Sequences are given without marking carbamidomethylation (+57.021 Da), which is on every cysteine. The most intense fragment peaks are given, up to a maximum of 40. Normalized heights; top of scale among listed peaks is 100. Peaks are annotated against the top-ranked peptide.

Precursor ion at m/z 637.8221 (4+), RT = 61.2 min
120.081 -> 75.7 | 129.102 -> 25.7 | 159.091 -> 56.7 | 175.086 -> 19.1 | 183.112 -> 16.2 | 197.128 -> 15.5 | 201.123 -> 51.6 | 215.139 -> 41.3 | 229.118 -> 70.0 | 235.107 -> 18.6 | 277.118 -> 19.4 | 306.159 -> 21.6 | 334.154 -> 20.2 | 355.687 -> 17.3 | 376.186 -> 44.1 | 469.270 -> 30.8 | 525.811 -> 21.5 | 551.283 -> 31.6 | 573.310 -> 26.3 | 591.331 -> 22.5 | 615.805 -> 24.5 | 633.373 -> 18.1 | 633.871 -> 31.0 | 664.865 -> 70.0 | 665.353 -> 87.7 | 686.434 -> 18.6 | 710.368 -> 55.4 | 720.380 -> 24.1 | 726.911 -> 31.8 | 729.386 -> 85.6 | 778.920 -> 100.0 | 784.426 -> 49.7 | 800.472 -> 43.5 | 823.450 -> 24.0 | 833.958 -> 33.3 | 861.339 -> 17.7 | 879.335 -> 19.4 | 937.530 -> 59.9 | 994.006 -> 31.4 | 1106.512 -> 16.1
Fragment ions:
120.081 → imm F
129.102 → y1-H2O
159.091 → imm W
201.123 → a2
229.118 → b2
277.118 → int(EF)
306.159 → int(FW-CO)
334.154 → int(FW)
376.186 → b3
469.270 → y8++
525.811 → y9++
591.331 → y10++
664.865 → y11++
686.434 → y6
720.380 → y12-H2O++
729.386 → y12++
778.920 → y13++
800.472 → y7
861.339 → b7-H2O
937.530 → y8
994.006 → y17++
Peptide candidates: {"LDFWDDSIVEFMIHNGNLRVK": "confident, 99%"}
Mods: none; Elemental formula: C116H174N30O33S; Calculated mass: 2547.2580 Da; Bonds covered: 11 of 20; Source protein: Arf-GAP with dual PH domain-containing protein 2 (ADAP2, Q9NPF8); Position in protein: 66-86; Measured neutral mass: 2547.259 Da; Residues whose order the peaks leave open: L1-D2, D5-I8, G16-K21

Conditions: Organism of origin: Homo sapiens. Digestion enzyme: trypsin. Fragmentation used: HCD.